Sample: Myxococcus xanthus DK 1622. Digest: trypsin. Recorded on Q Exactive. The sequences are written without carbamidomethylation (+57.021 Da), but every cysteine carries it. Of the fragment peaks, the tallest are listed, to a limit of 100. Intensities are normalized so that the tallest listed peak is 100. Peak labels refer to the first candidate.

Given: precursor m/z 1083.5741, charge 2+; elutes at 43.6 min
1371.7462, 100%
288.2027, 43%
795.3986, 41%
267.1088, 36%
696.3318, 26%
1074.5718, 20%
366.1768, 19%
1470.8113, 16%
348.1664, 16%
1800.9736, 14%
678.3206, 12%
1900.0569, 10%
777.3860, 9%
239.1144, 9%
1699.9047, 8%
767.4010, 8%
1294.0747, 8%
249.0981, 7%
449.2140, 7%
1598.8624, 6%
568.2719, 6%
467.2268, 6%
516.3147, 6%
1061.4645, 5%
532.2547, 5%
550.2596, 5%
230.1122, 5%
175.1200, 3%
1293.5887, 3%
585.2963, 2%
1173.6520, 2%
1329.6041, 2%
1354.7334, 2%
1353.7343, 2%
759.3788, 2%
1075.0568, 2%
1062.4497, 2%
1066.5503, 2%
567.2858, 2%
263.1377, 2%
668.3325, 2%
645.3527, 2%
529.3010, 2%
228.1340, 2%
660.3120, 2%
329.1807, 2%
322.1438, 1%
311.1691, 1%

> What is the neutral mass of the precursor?
Mass (neutral) 2165.134 Da, computed as (m/z − 1.00728) × 2.

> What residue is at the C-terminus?
Arginine (R)

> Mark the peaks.
| m/z | ion |
|---|---|
| 175.1200 | y1+ +R |
| 288.2027 | y2+ +L |
| 516.3147 | y4+ +LD |
| 645.3527 | y5+ +E |
| 1074.5718 | y10+ |
| 1173.6520 | y11+ +V |
| 1371.7462 | y13+ +PT |
| 1470.8113 | y14+ +V |
| 1598.8624 | y15+ +Q |
| 1699.9047 | y16+ +T |
| 1800.9736 | y17+ +T |
| 1900.0569 | y18+ +V |
| 267.1088 | b2+ +HE |
| 366.1768 | b3+ +V |
| 467.2268 | b4+ +T |
| 568.2719 | b5+ +T |
| 696.3318 | b6+ +Q |
| 795.3986 | b7+ +V |
| 1353.7343 | y13-H2O+ |
| 1354.7334 | y13-NH3+ |
| 249.0981 | b2-H2O+ |
| 348.1664 | b3-H2O+ |
| 449.2140 | b4-H2O+ |
| 550.2596 | b5-H2O+ |
| 678.3206 | b6-H2O+ |
| 777.3860 | b7-H2O+ |
| 239.1144 | a2+ |
| 668.3325 | a6+ |
| 767.4010 | a7+ |
| 1075.0568 | precursor-NH3++ |
| 228.1340 | int. QV |
| 230.1122 | int. TQ |
| 311.1691 | int. TQV-H2O |
| 329.1807 | int. TQV |

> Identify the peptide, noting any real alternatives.
HEVTTQVPTVGTATVELDLR (prob. 0.99)

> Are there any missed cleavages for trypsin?
Missed cleavages: none.

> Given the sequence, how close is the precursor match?
Error in ppm: +0.4 (calculated m/z 1083.5737).